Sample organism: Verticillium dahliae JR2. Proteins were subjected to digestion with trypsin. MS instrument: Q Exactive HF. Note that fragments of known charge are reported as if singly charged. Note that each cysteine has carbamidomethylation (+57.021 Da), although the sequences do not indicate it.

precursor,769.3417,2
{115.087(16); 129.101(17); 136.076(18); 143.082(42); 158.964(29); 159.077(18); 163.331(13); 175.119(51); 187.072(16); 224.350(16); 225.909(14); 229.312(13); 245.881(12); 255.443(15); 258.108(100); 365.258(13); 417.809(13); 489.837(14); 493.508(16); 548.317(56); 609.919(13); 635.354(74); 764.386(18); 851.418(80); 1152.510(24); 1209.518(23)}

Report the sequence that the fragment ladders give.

The neutral mass of the precursor (m/z 769.3417, 2+) is 1536.669 Da.

y ladder, starting at 19.018 for water plus a proton, read from the C-terminus:
y1 175.119: +156.101 = R
y 548.317: +373.198 = a gap of unknown composition
y 635.354: +87.037 = S
y 764.386: +129.032 = E
y 851.418: +87.032 = S
y 1152.510: +301.092 = possibly D + W (order not shown)
y 1209.518: +57.008 = G
Subtract the last y ion from the whole peptide (MH+): 328.16 = a gap of unknown composition

The b-ion series, read from the N-terminus, with a start of 1.007 (one proton):
b2 143.082: +142.075 = a mass that would fit A + A
b3 258.108: +115.026 = D

From b 258.108, y 1209.518 and the neutral mass: 71.06 = A

From these steps alone: [gap 142.075]DAG[gap 301.092]SES[gap 373.198]R.

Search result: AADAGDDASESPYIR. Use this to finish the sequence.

142.075 = AA (calculated 142.074)
301.092 = DDA (calculated 301.091)
373.198 = PYI (calculated 373.200)
Its calculated mass is 1536.669 Da, and the precursor gives 1536.669.

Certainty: 99%
Interpreted peaks: 115.087 -> a2, 136.076 -> immonium Y, 143.082 -> b2, 159.077 -> internal AS, 175.119 -> y1, 187.072 -> internal AD, 258.108 -> b3, 548.317 -> y4, 635.354 -> y5, 764.386 -> y6, 851.418 -> y7, 1152.510 -> y10, 1209.518 -> y11